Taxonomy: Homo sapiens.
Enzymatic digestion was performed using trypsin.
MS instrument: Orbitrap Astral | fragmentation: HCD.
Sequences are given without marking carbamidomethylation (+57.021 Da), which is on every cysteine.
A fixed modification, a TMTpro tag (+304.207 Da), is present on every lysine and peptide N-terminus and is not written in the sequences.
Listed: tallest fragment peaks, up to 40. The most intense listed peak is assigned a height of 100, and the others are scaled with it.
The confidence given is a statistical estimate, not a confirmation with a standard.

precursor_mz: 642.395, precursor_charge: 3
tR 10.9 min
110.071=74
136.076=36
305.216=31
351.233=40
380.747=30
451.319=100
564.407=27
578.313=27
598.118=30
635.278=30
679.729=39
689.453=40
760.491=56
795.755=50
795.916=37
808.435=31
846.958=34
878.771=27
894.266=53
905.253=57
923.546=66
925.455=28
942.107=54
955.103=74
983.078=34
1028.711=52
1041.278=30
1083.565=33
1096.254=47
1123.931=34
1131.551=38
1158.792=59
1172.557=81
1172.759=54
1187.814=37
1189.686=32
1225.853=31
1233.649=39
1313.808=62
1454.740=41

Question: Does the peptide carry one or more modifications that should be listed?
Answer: Negative.

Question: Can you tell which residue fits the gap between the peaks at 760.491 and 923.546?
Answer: A residue mass of 163.063, that of tyrosine (Y), matches the observed gap of 163.055.

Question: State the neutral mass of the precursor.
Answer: Evaluating 3 × (m/z − 1.00728) gives 1924.163 Da.

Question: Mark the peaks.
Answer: 110.071 H immonium; 136.076 Y immonium; 305.216 cleaved tag; 351.233 y3++; 451.319 y1; 564.407 y2; 689.453 b4; 760.491 b5; 923.546 b6

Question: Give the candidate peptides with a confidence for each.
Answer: LLSAAYITSHLK (prob. 0.99)

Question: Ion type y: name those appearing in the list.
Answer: y1, y2 and y3.

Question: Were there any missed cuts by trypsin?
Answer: None.

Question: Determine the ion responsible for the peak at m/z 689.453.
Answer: The peak at m/z 689.453 is assigned to b4, which represents the first 4 residues (LLSA), charge 1+.

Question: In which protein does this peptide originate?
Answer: Vascular endothelial zinc finger 1 (VEZF1, Q14119), residues 295 to 306.